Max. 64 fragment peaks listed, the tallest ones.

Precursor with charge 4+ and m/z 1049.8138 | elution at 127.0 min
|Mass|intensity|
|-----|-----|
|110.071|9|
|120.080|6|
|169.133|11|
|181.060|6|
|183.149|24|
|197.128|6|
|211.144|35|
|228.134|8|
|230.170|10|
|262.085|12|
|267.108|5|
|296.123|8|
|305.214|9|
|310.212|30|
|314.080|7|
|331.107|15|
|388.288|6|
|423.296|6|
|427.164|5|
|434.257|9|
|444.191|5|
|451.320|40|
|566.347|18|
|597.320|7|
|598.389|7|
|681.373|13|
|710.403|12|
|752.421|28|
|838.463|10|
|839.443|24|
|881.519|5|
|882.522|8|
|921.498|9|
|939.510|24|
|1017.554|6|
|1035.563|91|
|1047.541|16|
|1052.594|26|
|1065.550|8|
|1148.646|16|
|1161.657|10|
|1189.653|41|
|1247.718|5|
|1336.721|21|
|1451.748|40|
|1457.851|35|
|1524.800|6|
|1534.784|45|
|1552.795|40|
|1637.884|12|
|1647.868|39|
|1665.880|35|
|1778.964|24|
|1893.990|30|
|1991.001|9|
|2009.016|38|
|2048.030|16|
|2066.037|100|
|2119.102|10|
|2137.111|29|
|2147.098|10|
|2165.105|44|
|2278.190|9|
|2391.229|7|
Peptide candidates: {"[TMTpro]-EYLQTLHFDTLLDDGVINM[Oxidation]SIPIVLPVSADDK[TMTpro]": "99%"}
Modified residues: a TMTpro tag on the N-terminus, oxidation on M19 and a TMTpro tag on K32
Elemental formula: C177[13C]14H305N39[15N]4O59S
Cleavages seen: 25 of 31
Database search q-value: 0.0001
Taxon: Mus musculus
Neutral mass: 4195.226 Da
Residues the ladder does not order: N18-I21, P22-I23, P26-V27, S28-A29
Ion assignments: 451.320 (y1), 566.347 (y2), 681.373 (y3), 839.443 (y5), 1035.563 (y7), 1148.646 (y8), 1247.718 (y9), 1457.851 (y11), 434.257 (b1), 597.320 (b2), 710.403 (b3), 838.463 (b4), 939.510 (b5), 1052.594 (b6), 1189.653 (b7), 1336.721 (b8), 1451.748 (b9), 1552.795 (b10), 1665.880 (b11), 1778.964 (b12), 1893.990 (b13), 2009.016 (b14), 2066.037 (b15), 2165.105 (b16), 2278.190 (b17), 1524.800 (b24^2), 1017.554 (y7-H2O), 921.498 (b5-H2O), 1534.784 (b10-H2O), 1647.868 (b11-H2O), 1991.001 (b14-H2O), 2048.030 (b15-H2O), 2147.098 (b16-H2O), 1161.657 (a7), 1637.884 (a11), 2137.111 (a16), 169.133 (int PV-CO), 183.149 (int IP-CO), 197.128 (int PV), 211.144 (int IP), 228.134 (int IN), 262.085 (int NM[Oxidation]), 310.212 (int PIV), 423.296 (int IPIV), 110.071 (imm. H), 120.080 (imm. F), 305.214 (intact tag)

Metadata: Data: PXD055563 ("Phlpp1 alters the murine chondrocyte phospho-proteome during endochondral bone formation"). The biological material was derived from Mus musculus. Conditions of this sample: material: chondrocytes; extract: total protein (unenriched); fraction: 08. Digest: trypsin. Instrument for these spectra: Orbitrap Fusion Lumos.